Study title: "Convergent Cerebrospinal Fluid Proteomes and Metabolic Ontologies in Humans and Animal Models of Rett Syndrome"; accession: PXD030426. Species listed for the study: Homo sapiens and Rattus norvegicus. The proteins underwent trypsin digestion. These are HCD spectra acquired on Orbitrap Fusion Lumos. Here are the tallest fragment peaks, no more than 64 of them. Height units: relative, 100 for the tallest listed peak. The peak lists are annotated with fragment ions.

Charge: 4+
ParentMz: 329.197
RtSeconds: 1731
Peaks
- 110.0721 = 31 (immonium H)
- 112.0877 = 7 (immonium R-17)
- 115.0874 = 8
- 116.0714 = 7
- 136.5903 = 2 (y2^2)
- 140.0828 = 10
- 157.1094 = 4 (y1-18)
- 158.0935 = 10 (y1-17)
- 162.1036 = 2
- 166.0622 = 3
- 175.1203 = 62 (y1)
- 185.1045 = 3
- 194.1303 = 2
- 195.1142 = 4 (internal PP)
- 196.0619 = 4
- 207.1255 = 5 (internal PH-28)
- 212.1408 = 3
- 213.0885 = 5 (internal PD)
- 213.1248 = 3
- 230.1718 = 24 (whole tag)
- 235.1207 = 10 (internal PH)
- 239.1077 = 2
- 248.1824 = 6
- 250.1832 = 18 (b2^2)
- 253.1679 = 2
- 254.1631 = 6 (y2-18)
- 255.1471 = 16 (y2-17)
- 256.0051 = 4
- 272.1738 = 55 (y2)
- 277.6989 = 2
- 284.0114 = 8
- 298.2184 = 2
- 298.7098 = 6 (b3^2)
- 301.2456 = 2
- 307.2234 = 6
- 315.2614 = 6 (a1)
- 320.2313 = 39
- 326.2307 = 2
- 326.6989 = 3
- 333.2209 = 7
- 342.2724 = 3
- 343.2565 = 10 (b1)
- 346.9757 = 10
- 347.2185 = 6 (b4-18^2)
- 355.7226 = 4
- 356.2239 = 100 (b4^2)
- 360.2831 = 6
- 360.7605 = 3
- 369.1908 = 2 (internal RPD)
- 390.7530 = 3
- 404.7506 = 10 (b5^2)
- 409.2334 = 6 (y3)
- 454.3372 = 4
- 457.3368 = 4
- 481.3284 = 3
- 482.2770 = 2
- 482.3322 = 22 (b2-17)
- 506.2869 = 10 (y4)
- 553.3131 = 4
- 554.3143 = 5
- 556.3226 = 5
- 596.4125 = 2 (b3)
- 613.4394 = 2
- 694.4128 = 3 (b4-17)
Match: (tmt)-IRPDPPHPR, 0.99
Theoretical neutral mass: 1312.7567 Da
Cleavages seen: 8 of 8
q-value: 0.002
Source protein: Cell adhesion molecule 3 (CADM3, Q8N126)
Location: 237-245
Protein's organism: Homo sapiens
Termini: one end was not made by the enzyme
Order not shown by the fragments: none